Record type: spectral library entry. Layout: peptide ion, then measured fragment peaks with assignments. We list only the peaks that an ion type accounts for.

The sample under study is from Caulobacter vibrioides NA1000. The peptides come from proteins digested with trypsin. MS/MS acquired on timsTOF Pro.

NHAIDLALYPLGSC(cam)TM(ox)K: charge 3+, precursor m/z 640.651
235.082	5	b2-NH3
252.108	6	b2
300.154	4	int(AID)
323.145	8	b3
368.194	2	b7^2
395.196	4	y3
419.204	3	b4-NH3
436.231	12	b4
491.227	3	y4-CH4SO
533.247	6	b5-H2O
534.229	3	b5-NH3
536.743	5	y9^2
551.256	25	b5
555.225	6	y4
635.280	25	y6-CH4SO
636.347	5	a6
642.262	4	y5
646.334	4	b6-H2O
647.311	3	b6-NH3
664.341	39	b6
681.274	3	y6-H2O
699.280	43	y6
707.386	8	a7
735.378	99	b7
748.364	12	y7-CH4SO
812.364	19	y7
820.467	3	a8
830.444	6	b8-H2O
845.416	38	y8-CH4SO
848.463	56	b8
891.401	8	y8-H2O
909.417	100	y8
983.533	4	a9
1011.528	13	b9
1072.481	13	y9
Match probability: 99%